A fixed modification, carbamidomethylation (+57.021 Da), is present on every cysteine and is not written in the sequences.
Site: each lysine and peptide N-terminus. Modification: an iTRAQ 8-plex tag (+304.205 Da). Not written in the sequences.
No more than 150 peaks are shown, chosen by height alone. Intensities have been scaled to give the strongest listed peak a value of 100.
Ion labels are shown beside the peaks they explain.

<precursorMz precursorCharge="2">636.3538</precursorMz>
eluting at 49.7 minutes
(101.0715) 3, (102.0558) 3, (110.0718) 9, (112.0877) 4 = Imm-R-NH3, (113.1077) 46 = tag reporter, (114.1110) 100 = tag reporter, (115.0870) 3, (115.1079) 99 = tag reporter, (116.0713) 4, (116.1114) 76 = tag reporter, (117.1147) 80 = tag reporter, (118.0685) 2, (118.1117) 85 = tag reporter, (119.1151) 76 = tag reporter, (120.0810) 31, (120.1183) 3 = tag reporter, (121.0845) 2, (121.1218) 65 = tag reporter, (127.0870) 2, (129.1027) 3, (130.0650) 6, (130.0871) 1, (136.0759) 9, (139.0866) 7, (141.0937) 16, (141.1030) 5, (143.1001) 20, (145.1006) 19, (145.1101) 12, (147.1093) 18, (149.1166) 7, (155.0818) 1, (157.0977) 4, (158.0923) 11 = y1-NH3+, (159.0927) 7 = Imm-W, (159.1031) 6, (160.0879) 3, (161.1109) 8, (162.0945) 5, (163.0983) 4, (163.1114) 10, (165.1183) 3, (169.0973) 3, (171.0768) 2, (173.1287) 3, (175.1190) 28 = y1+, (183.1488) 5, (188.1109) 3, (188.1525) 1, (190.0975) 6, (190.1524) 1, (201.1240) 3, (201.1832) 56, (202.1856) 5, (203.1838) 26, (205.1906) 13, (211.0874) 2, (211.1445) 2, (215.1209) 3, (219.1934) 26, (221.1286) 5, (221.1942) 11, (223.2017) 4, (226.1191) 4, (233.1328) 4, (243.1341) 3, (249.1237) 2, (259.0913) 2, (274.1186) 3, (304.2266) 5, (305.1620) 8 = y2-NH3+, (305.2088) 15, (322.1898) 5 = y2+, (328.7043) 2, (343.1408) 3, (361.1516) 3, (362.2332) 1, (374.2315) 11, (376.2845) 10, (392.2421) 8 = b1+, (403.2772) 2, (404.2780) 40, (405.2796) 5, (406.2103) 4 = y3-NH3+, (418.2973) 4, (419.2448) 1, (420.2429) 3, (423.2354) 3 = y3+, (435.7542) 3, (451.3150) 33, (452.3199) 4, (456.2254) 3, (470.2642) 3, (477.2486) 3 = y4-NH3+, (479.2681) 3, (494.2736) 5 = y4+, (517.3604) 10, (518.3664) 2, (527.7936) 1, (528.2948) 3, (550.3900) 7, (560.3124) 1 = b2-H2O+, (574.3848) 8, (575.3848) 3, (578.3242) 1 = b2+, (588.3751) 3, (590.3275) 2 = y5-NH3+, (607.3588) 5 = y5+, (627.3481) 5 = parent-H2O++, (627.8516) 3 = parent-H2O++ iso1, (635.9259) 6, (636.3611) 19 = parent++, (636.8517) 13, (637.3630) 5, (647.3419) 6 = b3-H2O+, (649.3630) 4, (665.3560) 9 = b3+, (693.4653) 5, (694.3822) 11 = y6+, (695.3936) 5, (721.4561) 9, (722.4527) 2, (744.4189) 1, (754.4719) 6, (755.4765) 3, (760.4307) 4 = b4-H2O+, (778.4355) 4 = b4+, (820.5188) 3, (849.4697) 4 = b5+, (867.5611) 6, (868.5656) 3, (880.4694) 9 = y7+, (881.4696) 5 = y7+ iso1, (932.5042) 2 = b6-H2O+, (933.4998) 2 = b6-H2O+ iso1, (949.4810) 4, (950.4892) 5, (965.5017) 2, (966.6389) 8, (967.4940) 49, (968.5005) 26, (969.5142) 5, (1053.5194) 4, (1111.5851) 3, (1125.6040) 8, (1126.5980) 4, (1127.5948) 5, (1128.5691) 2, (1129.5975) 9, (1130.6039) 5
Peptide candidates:
1. SWSLATFR (99%)
Formula: C52[13C]7H90N15[15N]O15
Precursor mass error: -3.6 ppm
Intensity explained: 49%
Cleavages seen: 7 of 7
Measured neutral mass: 1270.693 Da

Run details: Sampled organism(s): Homo sapiens. Sample conditions: material: uterosacral ligament connective tissue. Digestion: trypsin. The data come from Q Exactive.